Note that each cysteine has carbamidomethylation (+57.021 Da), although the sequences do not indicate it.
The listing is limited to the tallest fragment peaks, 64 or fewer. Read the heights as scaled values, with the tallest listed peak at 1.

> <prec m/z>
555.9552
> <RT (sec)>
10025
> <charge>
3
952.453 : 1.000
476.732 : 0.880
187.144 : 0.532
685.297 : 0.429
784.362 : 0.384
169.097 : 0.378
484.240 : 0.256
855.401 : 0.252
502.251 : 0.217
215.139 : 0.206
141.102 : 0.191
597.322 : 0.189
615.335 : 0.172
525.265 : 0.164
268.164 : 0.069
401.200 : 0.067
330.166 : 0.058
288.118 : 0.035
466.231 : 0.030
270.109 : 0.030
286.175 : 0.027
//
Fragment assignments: 525.265: y5, 685.297: y6, 784.362: y7, 855.401: y8, 952.453: y9, 476.732: y9(2+), 215.139: b2, 286.175: b3, 502.251: b5, 615.335: b6, 268.164: b3-H2O, 484.240: b5-H2O, 597.322: b6-H2O, 187.144: a2, 141.102: int(PA-CO), 169.097: int(PA), 270.109: int(ASE-H2O), 288.118: int(ASE), 330.166: int(SEI), 401.200: int(LASE)
Matches:
- TLASEIVPAVCGSSFK: 0.99
Modified residues: only the fixed ones; Chemical formula: C73H120N18O24S; Precursor error: -0.4 ppm; Share of listed intensity explained: 99%; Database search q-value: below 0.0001

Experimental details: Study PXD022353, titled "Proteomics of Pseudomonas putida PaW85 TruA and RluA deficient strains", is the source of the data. The sample was prepared from Pseudomonas putida KT2440. Recorded for this sample: strain: PaW85 (KT2440 isogenic); material: whole cells; genotype: truA deletion; medium: M9 glucose + casamino acids; time: mid-log phase. The protease here was trypsin. Recorded on LTQ Orbitrap XL.